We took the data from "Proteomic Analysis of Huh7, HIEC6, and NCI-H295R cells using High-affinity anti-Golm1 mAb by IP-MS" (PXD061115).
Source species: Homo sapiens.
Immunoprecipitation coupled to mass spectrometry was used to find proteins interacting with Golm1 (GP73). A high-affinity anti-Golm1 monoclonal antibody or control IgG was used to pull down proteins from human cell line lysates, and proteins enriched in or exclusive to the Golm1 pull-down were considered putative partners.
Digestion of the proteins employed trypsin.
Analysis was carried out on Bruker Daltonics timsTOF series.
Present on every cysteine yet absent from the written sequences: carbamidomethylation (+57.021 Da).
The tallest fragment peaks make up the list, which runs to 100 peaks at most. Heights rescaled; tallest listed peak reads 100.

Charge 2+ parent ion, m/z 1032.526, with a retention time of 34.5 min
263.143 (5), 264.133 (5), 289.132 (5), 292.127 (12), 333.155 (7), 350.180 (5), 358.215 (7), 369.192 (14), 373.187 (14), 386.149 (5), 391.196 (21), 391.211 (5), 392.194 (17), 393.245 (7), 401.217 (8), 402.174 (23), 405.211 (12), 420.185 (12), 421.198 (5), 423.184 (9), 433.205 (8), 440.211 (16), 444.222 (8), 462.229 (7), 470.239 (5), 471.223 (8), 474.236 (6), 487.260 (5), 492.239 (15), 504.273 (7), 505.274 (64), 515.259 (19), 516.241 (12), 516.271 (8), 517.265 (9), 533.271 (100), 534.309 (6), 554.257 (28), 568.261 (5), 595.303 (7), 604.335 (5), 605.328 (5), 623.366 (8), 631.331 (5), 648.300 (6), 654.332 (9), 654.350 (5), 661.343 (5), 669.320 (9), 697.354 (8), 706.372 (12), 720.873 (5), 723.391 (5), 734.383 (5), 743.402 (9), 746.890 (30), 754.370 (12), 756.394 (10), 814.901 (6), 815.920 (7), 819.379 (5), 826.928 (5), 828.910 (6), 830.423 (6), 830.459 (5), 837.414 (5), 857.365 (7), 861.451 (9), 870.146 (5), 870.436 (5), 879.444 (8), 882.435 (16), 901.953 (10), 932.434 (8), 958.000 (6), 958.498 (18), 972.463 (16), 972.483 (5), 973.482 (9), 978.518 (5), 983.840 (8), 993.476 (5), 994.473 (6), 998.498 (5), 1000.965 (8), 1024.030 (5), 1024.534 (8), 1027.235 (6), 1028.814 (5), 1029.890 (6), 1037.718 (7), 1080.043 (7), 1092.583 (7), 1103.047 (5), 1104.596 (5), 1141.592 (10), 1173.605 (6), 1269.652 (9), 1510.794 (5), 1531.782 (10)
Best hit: FANSLPINDPLQTVYQLM - confident
Mods: none | Formula: C94H146N22O28S | Theoretical neutral mass: 2063.0398 Da | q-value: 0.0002 | Protein's organism: Homo sapiens | Specificity: one end was not made by the enzyme
Peak assignments:
533.271 b5
505.274 a5
554.257 y4
402.174 b4-H2O
391.196 y3
515.259 b5-H2O
392.194 a4
440.211 internal PIND
882.435 y7
373.187 y3-H2O
405.211 internal YQL
754.370 y6
420.185 b4
516.241 b5-NH3
1531.782 y13
743.402 b7
1024.534 parent-NH3 2+ 13C
333.155 b3
1092.583 y9
972.483 b9
1024.030 parent-NH3 2+
1510.794 b14
263.143 y2